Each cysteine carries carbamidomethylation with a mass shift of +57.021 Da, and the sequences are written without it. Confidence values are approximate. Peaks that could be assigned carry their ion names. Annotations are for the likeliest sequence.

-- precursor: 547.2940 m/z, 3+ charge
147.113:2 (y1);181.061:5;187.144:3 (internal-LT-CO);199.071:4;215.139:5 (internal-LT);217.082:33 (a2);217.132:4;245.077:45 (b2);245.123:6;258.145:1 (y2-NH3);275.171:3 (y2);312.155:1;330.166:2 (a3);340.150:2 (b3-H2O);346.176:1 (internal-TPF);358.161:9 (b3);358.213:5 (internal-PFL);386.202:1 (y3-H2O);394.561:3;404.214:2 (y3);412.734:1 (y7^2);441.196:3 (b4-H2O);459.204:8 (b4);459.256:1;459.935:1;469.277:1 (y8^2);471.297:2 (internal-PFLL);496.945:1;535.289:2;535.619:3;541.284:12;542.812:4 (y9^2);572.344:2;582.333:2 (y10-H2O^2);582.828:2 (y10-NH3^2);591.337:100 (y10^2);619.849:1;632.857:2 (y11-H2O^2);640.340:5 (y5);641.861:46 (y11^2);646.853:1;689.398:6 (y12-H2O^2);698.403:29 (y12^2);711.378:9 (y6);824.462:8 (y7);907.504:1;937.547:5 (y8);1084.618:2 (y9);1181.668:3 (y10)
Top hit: DELTPFLLAVHEQK (confident, 99%)
Modified residues: none
Chemical formula: C75H118N18O23
Error: -0.9 ppm
Bonds covered: 11 of 13
Stretches of unproven order: D1-E2, V10-H11

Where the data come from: The fragments were produced by HCD. Sample: chemically synthesised peptides.